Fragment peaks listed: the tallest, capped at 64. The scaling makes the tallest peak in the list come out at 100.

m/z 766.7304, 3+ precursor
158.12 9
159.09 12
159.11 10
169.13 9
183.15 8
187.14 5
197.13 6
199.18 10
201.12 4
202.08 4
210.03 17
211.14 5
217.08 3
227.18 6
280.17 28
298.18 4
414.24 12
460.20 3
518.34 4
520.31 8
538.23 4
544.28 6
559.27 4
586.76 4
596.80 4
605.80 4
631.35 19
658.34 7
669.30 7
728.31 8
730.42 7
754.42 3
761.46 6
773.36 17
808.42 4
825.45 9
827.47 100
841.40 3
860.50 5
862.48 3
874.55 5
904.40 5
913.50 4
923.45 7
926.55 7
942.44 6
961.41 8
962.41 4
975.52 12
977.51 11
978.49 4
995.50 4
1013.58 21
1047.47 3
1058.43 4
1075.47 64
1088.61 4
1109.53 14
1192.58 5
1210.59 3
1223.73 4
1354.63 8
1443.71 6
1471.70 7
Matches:
  RGMDVVDMGNPLSVPVGGATLGR	99%
Calculated mass: 2297.1620 Da
Precursor mass error: +3.2 ppm
Bonds covered: 14 of 22
Organism: Arabidopsis thaliana
Peak assignments: internal-VP-28 169.13, internal-PL-28 183.15, internal-VP 197.13, internal-LS 201.12, internal-PL 211.14, internal-PLS-18 280.17, internal-PLS 298.18, y9^2 414.24, b4 460.20, b10^2 538.23, b5 559.27, b11^2 586.76, y7 631.35, b6 658.34, y8 730.42, b7 773.36, y9 827.47, b8 904.40, y10 926.55, b9 961.41, y20^2 977.51, y11 1013.58, a10 1047.47, b10-17 1058.43, b10 1075.47, b13-18 1354.63, a14 1443.71, b14 1471.70

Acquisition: Sample from Arabidopsis thaliana. GFP-AGO1 was immunoprecipitated from Arabidopsis seedlings after 1 h heat stress at 37°C and its interacting proteins were identified by mass spectrometry. Enrichment was measured against Col-0 and GFP-only control IPs. Sample details: material: seedlings, GFP immunoprecipitate. The proteins underwent trypsin digestion. Acquired on Q Exactive Plus.